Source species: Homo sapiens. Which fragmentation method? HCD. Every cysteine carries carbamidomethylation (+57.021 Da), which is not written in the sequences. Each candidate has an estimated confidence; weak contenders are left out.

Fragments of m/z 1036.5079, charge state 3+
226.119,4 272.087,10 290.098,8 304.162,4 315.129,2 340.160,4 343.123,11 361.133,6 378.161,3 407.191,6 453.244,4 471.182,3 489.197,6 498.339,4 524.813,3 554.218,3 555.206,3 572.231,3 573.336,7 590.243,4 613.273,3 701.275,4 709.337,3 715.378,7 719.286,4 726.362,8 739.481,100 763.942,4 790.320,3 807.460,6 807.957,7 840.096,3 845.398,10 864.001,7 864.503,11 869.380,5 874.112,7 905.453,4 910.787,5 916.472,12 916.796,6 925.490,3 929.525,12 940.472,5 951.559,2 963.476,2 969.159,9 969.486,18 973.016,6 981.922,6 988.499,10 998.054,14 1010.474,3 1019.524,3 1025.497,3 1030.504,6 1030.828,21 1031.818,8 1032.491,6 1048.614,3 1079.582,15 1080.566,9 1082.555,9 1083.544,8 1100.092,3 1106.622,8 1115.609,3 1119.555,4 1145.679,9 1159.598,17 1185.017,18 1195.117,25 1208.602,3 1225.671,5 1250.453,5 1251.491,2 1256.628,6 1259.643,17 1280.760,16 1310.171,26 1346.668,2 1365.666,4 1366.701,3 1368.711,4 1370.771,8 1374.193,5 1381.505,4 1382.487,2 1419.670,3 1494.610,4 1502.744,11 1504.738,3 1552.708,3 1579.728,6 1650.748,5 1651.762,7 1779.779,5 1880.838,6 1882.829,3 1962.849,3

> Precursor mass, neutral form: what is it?
First m/z − 1.00728, then × 3: 3106.502 Da.

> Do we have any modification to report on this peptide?
No, none to report.

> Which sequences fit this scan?
SDSAQTEACYHMLSRPQPPPDPLLLQR (prob. 99%)

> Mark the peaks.
226.119 PQ internal, 272.087 b3-H2O, 290.098 b3, 343.123 b4-H2O, 361.133 b4, 407.191 PPPD internal, 471.182 b5-H2O, 489.197 b5, 524.813 y9++, 572.231 b6-H2O, 573.336 y10++, 590.243 b6, 701.275 b7-H2O, 719.286 b7, 739.481 y6, 763.942 y13++, 790.320 b8, 807.460 y14++, 807.957 y14++ 13C, 864.001 y15++, 864.503 y15++ 13C, 869.380 b15++, 929.525 y16++, 951.559 y8, 969.159 y25+++, 969.486 y25+++ 13C, 981.922 b17++, 998.054 y17++, 1030.504 parent-H2O+++, 1030.828 parent-NH3+++, 1048.614 y9, 1079.582 y18++, 1145.679 y10, 1159.598 y19++, 1185.017 b21++, 1195.117 y20++, 1250.453 b11, 1259.643 y21++, 1310.171 y22++, 1365.666 y23-NH3++, 1370.771 y12, 1374.193 y23++, 1381.505 b12, 1494.610 b13, 1962.849 b17